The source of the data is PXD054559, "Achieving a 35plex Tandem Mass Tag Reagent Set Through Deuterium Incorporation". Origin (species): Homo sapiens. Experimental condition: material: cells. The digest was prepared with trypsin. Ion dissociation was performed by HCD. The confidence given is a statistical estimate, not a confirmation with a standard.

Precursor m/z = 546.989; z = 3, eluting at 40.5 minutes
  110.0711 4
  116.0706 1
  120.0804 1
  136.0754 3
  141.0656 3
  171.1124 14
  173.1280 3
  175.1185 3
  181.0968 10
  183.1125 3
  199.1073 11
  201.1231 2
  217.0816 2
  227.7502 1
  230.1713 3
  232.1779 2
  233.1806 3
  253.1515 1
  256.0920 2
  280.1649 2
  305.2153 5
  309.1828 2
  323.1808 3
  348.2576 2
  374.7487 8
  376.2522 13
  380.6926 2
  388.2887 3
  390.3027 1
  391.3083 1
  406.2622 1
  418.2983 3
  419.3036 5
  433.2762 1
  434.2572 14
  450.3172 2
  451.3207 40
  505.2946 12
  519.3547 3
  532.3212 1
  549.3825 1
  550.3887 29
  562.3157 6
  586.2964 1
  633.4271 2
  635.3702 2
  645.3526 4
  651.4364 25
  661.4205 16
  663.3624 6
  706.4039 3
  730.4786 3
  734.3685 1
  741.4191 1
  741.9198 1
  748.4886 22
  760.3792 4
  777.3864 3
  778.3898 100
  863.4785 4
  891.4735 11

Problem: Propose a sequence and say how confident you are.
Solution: (+304.21)-AEGTDIPTVK(+304.21) [0.99]

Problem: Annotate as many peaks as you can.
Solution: 451.3207 = y_1+; 550.3887 = y_2+; 651.4364 = y_3+; 748.4886 = y_4+; 374.7487 = y_4++; 376.2522 = b_1+; 505.2946 = b_2+; 562.3157 = b_3+; 663.3624 = b_4+; 778.3898 = b_5+; 891.4735 = b_6+; 633.4271 = y_3-H2O+; 730.4786 = y_4-H2O+; 645.3526 = b_4-H2O+; 760.3792 = b_5-H2O+; 348.2576 = a_1+; 635.3702 = a_4+; 863.4785 = a_6+; 171.1124 = int PT-CO; 173.1280 = int TV-CO; 181.0968 = int PT-H2O; 183.1125 = int TV-H2O; 199.1073 = int PT; 201.1231 = int TV; 217.0816 = int TD; 305.2153 = tag ion